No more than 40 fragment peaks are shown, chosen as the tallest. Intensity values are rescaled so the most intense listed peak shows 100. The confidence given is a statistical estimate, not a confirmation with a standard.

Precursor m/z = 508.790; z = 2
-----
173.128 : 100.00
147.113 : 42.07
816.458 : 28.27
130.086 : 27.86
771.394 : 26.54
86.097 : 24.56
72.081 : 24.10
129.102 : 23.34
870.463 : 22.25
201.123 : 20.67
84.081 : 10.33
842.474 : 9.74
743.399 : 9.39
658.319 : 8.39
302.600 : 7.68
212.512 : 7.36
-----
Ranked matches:
* SIGDREIVK | 99%
Monoisotopic mass: 1015.5662 Da
Bond coverage: 4 of 8
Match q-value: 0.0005
Precursor neutral mass: 1015.565 Da
Stretches of unproven order: S1-I2, G3-E6
Marked peaks: 72.081 = V immonium | 84.081 = K-NH3 immonium | 86.097 = L/I immonium | 129.102 = y1-H2O | 130.086 = y1-NH3 | 147.113 = y1 | 173.128 = a2 | 201.123 = b2 | 658.319 = b6 | 743.399 = a7 | 771.394 = b7 | 816.458 = y7 | 842.474 = a8 | 870.463 = b8

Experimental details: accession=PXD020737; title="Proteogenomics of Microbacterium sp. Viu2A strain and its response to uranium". The origin of the sample is Microbacterium sp. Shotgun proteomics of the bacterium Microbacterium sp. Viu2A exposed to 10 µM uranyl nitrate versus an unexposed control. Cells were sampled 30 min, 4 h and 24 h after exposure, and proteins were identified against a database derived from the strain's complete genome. Recorded for this sample: strain: Viu2A. Proteolytic enzyme: trypsin. The peptides were measured on Q Exactive HF.